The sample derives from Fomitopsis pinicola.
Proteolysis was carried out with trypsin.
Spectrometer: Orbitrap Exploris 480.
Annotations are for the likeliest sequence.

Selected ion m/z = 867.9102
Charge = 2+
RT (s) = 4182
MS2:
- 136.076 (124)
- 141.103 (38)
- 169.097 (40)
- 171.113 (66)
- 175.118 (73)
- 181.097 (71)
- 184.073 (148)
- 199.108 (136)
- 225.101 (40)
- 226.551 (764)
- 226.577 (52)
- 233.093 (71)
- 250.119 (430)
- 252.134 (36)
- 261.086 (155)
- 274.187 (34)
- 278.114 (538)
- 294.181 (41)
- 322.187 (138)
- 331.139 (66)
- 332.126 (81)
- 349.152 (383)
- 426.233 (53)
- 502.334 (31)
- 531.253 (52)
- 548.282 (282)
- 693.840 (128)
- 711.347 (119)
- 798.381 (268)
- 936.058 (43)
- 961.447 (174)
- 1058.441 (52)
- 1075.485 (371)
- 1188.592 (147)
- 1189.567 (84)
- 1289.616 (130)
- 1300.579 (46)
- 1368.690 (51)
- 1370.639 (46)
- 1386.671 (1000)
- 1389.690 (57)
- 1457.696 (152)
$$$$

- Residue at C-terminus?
  R, that is, arginine.

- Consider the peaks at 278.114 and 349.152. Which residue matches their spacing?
  The difference is 71.038, which corresponds to alanine (A), residue mass 71.037.

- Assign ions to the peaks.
  m/z 175.118: y1
m/z 322.187: y2
m/z 548.282: y4
m/z 711.347: y5
m/z 798.381: y6
m/z 961.447: y7
m/z 1075.485: y8
m/z 1289.616: y10
m/z 1386.671: y11
m/z 693.840: y11²⁺
m/z 1457.696: y12
m/z 278.114: b2
m/z 349.152: b3
m/z 531.253: y4-NH3
m/z 261.086: b2-NH3
m/z 331.139: b3-H2O
m/z 332.126: b3-NH3
m/z 250.119: a2
m/z 141.103: internal-AP-CO
m/z 169.097: internal-AP
m/z 171.113: internal-PT-CO
m/z 181.097: internal-PT-H2O
m/z 199.108: internal-PT
m/z 426.233: internal-PTLN
m/z 136.076: imm(Y)

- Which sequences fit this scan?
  {"NYAPTLNYSYPEFR": "99%"}

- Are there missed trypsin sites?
  No site was missed.

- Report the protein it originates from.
  tyrosinase (FOMPIDRAFT_33295, S8EQQ2, Fomitopsis schrenkii), residues 368 to 381.

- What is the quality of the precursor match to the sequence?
  Error in ppm: +0.5 (calculated m/z 867.9097).

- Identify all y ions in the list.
  y1, y2, y4, y5, y6, y7, y8, y10, y11 and y12.